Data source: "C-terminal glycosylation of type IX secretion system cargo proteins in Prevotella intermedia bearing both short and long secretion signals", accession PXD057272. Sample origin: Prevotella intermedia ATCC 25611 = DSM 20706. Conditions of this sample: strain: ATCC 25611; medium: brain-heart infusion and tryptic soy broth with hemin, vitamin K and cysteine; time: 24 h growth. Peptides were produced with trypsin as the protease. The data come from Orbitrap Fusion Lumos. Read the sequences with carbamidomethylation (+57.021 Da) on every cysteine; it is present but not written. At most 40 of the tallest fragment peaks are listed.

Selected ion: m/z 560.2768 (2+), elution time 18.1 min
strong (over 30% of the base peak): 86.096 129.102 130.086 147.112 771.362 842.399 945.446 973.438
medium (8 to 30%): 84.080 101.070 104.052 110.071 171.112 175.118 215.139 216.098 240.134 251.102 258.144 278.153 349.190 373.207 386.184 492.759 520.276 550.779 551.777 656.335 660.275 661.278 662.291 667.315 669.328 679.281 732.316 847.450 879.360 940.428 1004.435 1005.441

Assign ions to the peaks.
147.112 y1, 278.153 y2, 349.190 y3, 656.335 b5, 771.362 b6, 386.184 b6++, 842.399 b7, 973.438 b8, 129.102 y1-H2O, 130.086 y1-NH3, 945.446 a8, 84.080 immonium K-NH3, 86.096 immonium L/I, 101.070 immonium Q, 104.052 immonium M

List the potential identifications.
IRQEEDAMK (confidence 99%)